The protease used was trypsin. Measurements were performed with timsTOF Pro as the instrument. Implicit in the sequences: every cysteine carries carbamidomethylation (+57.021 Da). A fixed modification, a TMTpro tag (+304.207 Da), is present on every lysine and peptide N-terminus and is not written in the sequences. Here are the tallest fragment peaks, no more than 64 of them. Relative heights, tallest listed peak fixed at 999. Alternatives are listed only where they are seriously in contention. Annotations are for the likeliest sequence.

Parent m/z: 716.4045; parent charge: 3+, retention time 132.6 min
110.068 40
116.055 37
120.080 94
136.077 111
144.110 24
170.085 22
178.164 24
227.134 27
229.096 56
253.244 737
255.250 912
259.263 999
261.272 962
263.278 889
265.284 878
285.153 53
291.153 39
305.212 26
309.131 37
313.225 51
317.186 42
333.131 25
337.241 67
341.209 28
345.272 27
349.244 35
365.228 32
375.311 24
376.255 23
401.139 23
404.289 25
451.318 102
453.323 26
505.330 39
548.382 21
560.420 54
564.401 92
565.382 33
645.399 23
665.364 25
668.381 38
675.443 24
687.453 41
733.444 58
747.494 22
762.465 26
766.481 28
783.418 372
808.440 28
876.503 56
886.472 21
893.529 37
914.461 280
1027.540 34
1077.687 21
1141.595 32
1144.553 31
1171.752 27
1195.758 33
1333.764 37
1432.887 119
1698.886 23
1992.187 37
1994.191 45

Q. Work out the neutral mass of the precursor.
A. Evaluating 3 × (m/z − 1.00728) gives 2146.192 Da.

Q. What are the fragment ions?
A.
- y1, 451.318
- y2, 564.401
- y5, 893.529
- b1, 404.289
- b2, 505.330
- b3, 668.381
- b4, 783.418
- b5, 914.461
- b6, 1027.540
- b8, 1141.595
- y3-NH3, 675.443
- y4-NH3, 762.465
- y5-NH3, 876.503
- immonium Y, 136.077
- cleaved tag, 305.212

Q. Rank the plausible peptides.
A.
1. VTYDMIGGLNSQLK | 99%